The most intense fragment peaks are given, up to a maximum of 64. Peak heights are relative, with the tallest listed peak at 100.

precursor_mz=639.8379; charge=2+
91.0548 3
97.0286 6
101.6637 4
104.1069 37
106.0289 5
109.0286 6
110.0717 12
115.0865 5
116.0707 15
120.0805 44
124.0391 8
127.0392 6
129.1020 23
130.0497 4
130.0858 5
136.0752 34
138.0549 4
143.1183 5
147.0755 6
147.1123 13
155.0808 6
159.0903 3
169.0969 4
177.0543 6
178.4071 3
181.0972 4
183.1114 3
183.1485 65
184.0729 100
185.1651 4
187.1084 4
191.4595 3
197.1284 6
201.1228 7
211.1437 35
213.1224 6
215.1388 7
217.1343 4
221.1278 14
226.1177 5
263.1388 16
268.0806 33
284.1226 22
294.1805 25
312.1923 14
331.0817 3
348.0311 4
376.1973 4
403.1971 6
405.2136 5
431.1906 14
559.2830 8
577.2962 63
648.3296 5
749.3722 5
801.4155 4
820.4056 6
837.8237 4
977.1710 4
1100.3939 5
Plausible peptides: {"PLTFATAPGEFK": "near certain, 99%"}
Modified residues: none; Error: -3.4 ppm; Cleavages seen: 8 of 11; Peptide ends: one end was not made by the enzyme; Order taken from the database: P1-L2, P8-E10
Annotation: 120.08 [immonium F], 129.10 [y1-H2O], 130.09 [y1-NH3], 147.11 [y1], 183.15 [a2], 211.14 [b2], 226.12 [int APG], 284.12 [int PGE], 294.18 [y2], 312.19 [b3], 405.21 [y3-H2O], 431.19 [int PGEF], 559.28 [y5-H2O], 577.30 [y5], 648.33 [y6], 749.37 [y7], 820.41 [y8]

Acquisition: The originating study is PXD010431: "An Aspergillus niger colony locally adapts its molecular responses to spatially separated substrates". The sample is from Aspergillus niger. Sample conditions: extract: tryptic peptides. Proteolysis: trypsin. The mass spectrometer was Q Exactive.